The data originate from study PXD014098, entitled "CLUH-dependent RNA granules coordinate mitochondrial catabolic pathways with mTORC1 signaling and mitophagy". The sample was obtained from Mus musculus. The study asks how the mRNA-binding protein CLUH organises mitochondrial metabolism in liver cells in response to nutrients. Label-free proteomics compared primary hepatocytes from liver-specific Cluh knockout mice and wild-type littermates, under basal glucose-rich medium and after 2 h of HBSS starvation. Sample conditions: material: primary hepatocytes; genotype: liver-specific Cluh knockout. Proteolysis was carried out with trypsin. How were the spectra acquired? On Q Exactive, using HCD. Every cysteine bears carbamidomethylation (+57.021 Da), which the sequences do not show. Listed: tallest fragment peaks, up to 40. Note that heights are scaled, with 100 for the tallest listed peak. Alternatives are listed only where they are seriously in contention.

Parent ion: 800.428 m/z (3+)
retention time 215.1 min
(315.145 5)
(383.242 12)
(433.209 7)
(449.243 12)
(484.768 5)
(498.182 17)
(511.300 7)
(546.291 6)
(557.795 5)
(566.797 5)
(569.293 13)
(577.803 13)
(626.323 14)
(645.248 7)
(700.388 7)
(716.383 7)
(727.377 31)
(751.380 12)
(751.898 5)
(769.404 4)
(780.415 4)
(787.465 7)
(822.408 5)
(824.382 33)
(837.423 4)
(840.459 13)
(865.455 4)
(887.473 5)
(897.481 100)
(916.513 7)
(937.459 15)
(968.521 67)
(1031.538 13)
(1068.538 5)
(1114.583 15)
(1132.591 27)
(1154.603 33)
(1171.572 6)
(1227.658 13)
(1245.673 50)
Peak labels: 383.242: y3+, 511.300: y4+, 626.323: y5+, 727.377: y6+, 840.459: y7+, 897.481: y8+, 449.243: y8++, 968.521: y9+, 484.768: y9++, 1154.603: y10+, 577.803: y10++, 433.209: b4+, 546.291: b5+, 787.465: b7+, 916.513: b8+, 1031.538: b9+, 1132.591: b10+, 566.797: b10++, 1245.673: b11+, 716.383: b12++, 751.898: b13++, 780.415: b14++, 887.473: b16++, 569.293: y10-NH3++, 1114.583: b10-H2O+, 557.795: b10-H2O++, 1227.658: b11-H2O+, 1068.538: b19-H2O++, 315.145: int. WAG
First choice: FGLDLKLEDTLWAGLTDQHVK
Probability: 99%
PTMs: none | Share of listed intensity explained: 81% | Bonds covered: 14 of 20 | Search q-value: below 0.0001 | Organism: Mus musculus